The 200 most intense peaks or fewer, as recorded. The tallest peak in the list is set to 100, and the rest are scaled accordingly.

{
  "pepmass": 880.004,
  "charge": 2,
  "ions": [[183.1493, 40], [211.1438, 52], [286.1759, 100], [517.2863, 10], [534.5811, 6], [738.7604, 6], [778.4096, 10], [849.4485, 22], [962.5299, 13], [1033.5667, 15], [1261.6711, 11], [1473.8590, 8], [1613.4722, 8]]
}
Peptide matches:
1. HLDLLADAIALDIVPIG [high, 90%]
Chemical formula: C81H135N19O24
Explained intensity: 91%
Bonds covered: 6 of 16
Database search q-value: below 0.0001
Protein: Uncharacterized protein (NVIE_004960, A0A060HM89)
Position in protein: 104-120
Taxon: Nitrososphaera viennensis
Measured neutral mass: 1757.993 Da
Residues whose order the peaks leave open: H1-D7, L11-D12, I13-V14, P15-G17
Fragment ions:
- 286.1759: y3
- 778.4096: b7
- 849.4485: b8
- 962.5299: b9
- 1033.5667: b10
- 517.2863: b10(2+)
- 1261.6711: b12
- 183.1493: internal-PI-CO
- 211.1438: internal-PI

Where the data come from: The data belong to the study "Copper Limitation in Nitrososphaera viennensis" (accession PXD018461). Sample source (organism): Nitrososphaera viennensis EN76. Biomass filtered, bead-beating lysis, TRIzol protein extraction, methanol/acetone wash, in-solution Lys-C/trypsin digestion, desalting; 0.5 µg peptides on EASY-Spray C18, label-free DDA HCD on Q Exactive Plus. Sample conditions: strain: EN76; material: cells; treatment: copper limitation (TETA chelator); time: 13 days; extract: TRIzol protein extract. Proteins were digested with trypsin. Recorded on Q Exactive Plus. Multiply charged fragments may be listed at their singly charged m/z, since the data were charge-deconvoluted.